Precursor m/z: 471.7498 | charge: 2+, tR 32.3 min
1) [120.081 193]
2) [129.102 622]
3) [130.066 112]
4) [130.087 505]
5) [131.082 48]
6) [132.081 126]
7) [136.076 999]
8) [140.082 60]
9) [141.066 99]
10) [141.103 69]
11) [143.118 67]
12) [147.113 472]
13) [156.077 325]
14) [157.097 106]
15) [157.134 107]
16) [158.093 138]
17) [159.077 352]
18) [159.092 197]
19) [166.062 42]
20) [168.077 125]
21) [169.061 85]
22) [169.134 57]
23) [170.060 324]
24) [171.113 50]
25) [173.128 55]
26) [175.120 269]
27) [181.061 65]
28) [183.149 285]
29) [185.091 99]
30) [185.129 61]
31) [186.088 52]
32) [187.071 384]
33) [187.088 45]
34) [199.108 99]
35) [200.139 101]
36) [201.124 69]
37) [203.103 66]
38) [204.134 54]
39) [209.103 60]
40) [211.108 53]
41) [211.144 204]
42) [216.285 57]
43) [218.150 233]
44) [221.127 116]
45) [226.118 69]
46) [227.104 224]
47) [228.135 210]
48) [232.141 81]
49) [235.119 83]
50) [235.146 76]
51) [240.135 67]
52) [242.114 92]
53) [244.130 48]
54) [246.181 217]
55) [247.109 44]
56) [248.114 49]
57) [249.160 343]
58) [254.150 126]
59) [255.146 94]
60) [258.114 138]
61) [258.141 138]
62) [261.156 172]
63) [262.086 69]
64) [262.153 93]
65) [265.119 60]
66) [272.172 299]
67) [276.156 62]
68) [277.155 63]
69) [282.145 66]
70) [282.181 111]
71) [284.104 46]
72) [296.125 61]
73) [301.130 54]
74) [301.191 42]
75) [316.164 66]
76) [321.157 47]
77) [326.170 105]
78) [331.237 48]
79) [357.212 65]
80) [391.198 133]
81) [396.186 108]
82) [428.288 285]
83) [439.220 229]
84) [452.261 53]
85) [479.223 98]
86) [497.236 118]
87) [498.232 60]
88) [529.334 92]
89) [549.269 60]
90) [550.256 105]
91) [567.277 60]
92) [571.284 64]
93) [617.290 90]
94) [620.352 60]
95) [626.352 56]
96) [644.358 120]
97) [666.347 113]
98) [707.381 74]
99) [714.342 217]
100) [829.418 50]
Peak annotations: 129.102 = y1-H2O+ | 130.087 = y1-NH3+ | 136.076 = Y immonium | 147.113 = y1+ | 249.160 = a2+ | 276.156 = y2+ | 277.155 = b2+ | 391.198 = YVQ internal | 439.220 = y3+ | 549.269 = y4-H2O+ | 550.256 = y4-NH3+ | 567.277 = y4+ | 666.347 = y5+ | 829.418 = y6+
Peptide candidates:
1. LYVQYEK (0.99)
PTMs: none
Elemental formula: C45H67N9O13
Calculated monoisotopic mass: 941.4858 Da
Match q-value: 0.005
Source protein: Ribonucleoside-diphosphate reductase (nrdA, B4EZ31)
Position in protein: 378-384
Residues whose order the peaks leave open: none

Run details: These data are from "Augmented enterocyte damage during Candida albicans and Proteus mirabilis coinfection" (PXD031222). Organisms in this study: Candida albicans and Proteus mirabilis HI4320. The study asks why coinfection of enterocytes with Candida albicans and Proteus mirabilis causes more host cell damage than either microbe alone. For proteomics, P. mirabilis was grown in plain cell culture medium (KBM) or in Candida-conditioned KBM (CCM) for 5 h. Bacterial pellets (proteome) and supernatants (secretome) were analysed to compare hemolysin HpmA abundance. Conditions of this sample: strain: HI4320; medium: KBM cell culture medium; treatment: none (unconditioned medium); time: 5 h. Digestion protease: trypsin. The instrument used was Q Exactive HF.